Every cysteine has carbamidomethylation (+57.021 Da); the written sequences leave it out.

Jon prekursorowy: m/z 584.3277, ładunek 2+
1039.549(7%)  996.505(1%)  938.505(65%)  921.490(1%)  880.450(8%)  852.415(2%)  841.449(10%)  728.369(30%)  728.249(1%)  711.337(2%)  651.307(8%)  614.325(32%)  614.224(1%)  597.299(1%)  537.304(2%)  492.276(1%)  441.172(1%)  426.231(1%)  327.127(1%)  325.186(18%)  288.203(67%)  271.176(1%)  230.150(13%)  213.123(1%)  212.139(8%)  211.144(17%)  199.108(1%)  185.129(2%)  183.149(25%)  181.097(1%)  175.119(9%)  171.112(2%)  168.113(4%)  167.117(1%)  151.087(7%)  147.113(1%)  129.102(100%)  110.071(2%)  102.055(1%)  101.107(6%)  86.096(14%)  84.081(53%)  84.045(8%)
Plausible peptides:
1. KTPLNPNDLR, probability 50%
2. KTPINPNDLR, probability 50%
The I/L forms fit the peaks equally well.
Observed mass: 1166.641 Da
Explained peaks for the first candidate: y1 (175.119), y2 (288.203), y5 (614.325), y6 (728.369), y7 (841.449), y8 (938.505), y9 (1039.549), b2 (230.150), b8 (880.450), y2-NH3 (271.176), y5-NH3 (597.299), y6-NH3 (711.337), b2-H2O (212.139), b2-NH3 (213.123), b5-NH3 (537.304), a1 (101.107), int(TP-CO) (171.112), int(TP-H2O) (181.097), int(PL-CO) (183.149), int(TP) (199.108), int(PL) (211.144), int(PLN) (325.186), int(PND) (327.127), int(NPND) (441.172), int(PLNPND) (651.307), K-NH3 immonium (84.081), L/I immonium (86.096)

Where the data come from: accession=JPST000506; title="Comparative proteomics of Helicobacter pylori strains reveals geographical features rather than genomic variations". Sample details: organism: Helicobacter pylori. Protein digestion was performed with trypsin.